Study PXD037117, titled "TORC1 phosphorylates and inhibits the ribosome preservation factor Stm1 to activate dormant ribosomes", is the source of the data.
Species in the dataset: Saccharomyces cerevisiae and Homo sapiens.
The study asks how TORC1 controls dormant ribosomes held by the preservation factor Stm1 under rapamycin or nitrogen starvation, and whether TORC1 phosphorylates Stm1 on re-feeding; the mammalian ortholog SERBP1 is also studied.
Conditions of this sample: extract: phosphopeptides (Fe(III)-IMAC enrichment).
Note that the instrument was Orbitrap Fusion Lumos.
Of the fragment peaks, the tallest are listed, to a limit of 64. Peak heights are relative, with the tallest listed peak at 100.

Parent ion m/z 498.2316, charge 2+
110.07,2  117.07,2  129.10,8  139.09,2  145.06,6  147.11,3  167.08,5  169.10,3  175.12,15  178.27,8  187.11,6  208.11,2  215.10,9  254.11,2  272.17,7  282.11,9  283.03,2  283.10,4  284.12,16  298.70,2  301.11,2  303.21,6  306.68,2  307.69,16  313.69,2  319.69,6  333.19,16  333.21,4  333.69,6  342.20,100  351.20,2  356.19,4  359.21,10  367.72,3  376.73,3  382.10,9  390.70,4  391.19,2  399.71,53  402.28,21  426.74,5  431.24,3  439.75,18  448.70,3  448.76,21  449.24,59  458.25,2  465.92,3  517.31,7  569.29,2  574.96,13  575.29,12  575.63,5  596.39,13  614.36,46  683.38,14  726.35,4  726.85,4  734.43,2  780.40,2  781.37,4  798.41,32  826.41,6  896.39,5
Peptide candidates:
1. VDS(ph)PDVKR	99%
Mods: phosphorylation on S3 | Calculated mass: 994.4485 Da | Cleavages seen: 7 of 7 | Precursor neutral mass: 994.449 Da | Order not fixed by the main ion series: none
Annotated peaks: y1 at 175.12; a2 at 187.11; b2 at 215.10; int. DS(ph) at 283.03; b3-98 at 284.12; y2 at 303.21; y5^2 at 307.69; y6-98^2 at 342.20; b3 at 382.10; y6^2 at 391.19; y7-98^2 at 399.71; y3 at 402.28; y7^2 at 448.70; prec-98^2 at 449.24; y4 at 517.31; y5 at 614.36; y6-98 at 683.38; y6 at 781.37; y7-98 at 798.41; y7 at 896.39